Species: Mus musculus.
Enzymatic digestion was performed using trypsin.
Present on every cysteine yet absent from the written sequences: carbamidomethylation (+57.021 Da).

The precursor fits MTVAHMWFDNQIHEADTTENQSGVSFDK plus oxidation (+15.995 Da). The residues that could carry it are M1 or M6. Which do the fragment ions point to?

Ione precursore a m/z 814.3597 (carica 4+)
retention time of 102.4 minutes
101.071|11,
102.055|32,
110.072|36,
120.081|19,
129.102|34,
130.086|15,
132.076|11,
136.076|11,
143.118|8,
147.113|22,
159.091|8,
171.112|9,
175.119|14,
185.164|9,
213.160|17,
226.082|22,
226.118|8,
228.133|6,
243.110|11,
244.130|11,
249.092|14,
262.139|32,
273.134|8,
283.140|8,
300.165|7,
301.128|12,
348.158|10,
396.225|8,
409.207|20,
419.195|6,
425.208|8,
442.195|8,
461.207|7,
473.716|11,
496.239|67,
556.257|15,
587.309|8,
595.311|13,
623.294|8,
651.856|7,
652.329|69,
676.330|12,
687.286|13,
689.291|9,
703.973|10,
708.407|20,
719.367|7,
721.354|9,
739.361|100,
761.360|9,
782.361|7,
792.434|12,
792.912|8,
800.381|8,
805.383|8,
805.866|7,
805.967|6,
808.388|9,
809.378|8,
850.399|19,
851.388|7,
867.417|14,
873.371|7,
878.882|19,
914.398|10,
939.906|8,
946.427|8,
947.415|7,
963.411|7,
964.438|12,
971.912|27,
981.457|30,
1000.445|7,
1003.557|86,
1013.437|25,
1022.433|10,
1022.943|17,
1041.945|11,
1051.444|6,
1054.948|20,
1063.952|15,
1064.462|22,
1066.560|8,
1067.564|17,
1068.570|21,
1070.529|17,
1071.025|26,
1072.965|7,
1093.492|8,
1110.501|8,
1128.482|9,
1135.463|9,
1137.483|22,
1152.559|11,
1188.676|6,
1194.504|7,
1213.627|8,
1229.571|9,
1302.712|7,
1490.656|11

The residue carrying it is M1: M(ox)TVAHMWFDNQIHEADTTENQSGVSFDK. b2+ at 249.092, b3+ at 348.158 and b5+ at 556.257 can be matched with the modification on M1, but not with it on M6.

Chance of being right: 99%
Fragment assignments: y7+ 739.361; y6+ 652.329; y4+ 496.239; Imm-H 110.072; y1-H2O+ 129.102; Imm-E 102.055; y2+ 262.139; y9+ 981.457; b16++ 971.912; b17-H2O++ 1013.437; b18-H2O++ 13C 1064.462; b19++ 1137.483; y1+ 147.113; y3+ 409.207; Imm-F 120.081; b14++ 878.882; y8-NH3+ 850.399; b17++ 13C 1022.943; b18-H2O++ 1063.952; b5+ 556.257; y1-NH3+ 130.086; b2+ 249.092; y8+ 867.417; y5+ 595.311; b6+ 687.286; y9-NH3+ 964.438; y2-H2O+ 244.130; int. NQ 243.110; Imm-Q 101.071; b12+ 1490.656; b17++ 1022.433; b3+ 348.158; b15++ 914.398; b9+ 1135.463; b11++ 689.291; y7-H2O+ 721.354; b19-H2O++ 1128.482; int. VA 171.112; y8-H2O++ 425.208; Imm-W 159.091; int. VA-CO 143.118; y10+ 1110.501; b7-CH4SO+ 809.378; b6-CH4SO+ 623.294; b20++ 1194.504; b7+ 873.371; b16-NH3++ 963.411; b18++ 1072.965; b4+ 419.195